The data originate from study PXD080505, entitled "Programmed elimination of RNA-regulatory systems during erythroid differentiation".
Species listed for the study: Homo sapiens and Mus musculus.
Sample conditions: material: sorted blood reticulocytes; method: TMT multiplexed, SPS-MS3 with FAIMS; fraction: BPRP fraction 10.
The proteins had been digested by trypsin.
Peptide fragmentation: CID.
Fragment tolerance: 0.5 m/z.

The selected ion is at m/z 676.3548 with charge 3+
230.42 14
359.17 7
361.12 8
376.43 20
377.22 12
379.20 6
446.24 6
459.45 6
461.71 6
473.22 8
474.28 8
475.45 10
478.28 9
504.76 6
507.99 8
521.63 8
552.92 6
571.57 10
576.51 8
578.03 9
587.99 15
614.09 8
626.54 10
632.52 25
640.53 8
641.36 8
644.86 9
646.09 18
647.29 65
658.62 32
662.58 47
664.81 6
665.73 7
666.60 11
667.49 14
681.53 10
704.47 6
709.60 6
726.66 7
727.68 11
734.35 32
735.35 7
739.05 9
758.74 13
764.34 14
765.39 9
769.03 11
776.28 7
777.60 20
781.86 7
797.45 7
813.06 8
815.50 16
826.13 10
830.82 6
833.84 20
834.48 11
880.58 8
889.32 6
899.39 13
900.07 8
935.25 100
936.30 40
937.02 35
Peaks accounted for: 376.43 is y1, 475.45 is y2, 734.35 is y4, 504.76 is y6^2+, 662.58 is y9^2+, 777.60 is y11^2+, 833.84 is y12^2+, 361.12 is b1, 704.47 is b4, 647.29 is b9^2+, 727.68 is b10^2+, 446.24 is a2, 735.35 is y4 13C
Best match: (tmt)-MLTEAIMHDC(cam)VVK(tmt) + a sodium ion in place of a proton (+21.982 Da) (site open)
Conf.: high, 90%
Measured neutral mass: 2026.043 Da